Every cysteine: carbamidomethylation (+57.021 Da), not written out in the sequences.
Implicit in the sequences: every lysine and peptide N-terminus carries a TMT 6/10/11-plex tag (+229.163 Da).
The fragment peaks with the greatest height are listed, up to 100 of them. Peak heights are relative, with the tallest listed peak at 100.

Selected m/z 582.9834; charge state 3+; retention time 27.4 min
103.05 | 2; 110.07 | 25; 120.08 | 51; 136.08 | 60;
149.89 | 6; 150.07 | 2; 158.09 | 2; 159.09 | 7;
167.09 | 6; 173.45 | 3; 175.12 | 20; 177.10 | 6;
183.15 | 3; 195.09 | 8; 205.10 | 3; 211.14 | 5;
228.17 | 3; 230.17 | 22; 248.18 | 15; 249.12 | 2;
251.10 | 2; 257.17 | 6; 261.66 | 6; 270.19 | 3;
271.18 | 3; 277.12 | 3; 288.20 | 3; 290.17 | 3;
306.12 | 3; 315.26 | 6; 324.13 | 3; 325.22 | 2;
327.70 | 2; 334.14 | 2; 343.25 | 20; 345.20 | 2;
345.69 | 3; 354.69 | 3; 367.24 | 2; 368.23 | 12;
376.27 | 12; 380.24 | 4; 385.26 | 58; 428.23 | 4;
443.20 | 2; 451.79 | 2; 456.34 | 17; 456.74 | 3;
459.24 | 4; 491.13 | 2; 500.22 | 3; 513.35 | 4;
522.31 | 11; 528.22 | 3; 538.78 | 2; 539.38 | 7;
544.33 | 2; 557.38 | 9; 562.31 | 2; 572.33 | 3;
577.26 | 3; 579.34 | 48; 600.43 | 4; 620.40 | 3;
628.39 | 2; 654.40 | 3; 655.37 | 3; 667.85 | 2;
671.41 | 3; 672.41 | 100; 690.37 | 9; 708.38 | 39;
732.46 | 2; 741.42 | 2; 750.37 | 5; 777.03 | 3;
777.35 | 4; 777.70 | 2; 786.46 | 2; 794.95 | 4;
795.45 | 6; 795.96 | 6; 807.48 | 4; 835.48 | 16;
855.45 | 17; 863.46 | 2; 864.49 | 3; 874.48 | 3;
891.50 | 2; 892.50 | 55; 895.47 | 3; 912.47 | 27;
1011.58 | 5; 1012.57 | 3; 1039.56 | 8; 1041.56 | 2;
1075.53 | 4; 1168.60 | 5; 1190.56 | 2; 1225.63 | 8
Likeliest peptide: ILTDYGFEGHPLR
Estimated confidence: very high, 99%
Modified residues: only the fixed ones; Theoretical neutral mass: 1745.9304 Da; Error: -1.1 ppm; Matched intensity: 82%; Cleavages seen: 12 of 12; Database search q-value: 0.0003; Protein's organism: Arabidopsis thaliana; Residues the ladder does not order: none
Fragment matches:
110.07: imm H
120.08: imm F
136.08: imm Y
158.09: y1-NH3
167.09: int(GH-CO)
175.12: y1
177.10: int(GF-CO)
183.15: int(PL-CO)
195.09: int(GH)
205.10: int(GF)
211.14: int(PL)
230.17: cleaved tag
249.12: int(FE-CO)
261.66: y4^2
270.19: y2-H2O
271.18: y2-NH3
277.12: int(FE)
288.20: y2
290.17: y5^2
306.12: int(EGH-H2O)
315.26: a1
324.13: int(EGH)
334.14: int(GFE)
343.25: b1
345.69: y6-H2O^2
354.69: y6^2
367.24: y3-H2O
368.23: y3-NH3
385.26: y3
428.23: y7^2
456.34: b2
456.74: y8^2
522.31: y4
539.38: b3-H2O
557.38: b3
562.31: y5-NH3
579.34: y5
654.40: b4-H2O
672.41: b4
690.37: y6-H2O
708.38: y6
807.48: a5
835.48: b5
855.45: y7
874.48: b6-H2O
892.50: b6
912.47: y8
1039.56: b7
1075.53: y9
1168.60: b8
1190.56: y10
1225.63: b9

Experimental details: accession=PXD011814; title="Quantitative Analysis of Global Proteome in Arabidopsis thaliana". The sample is from Arabidopsis thaliana. Digestion enzyme: trypsin. Spectra were acquired by HCD fragmentation; the instrument was Q Exactive.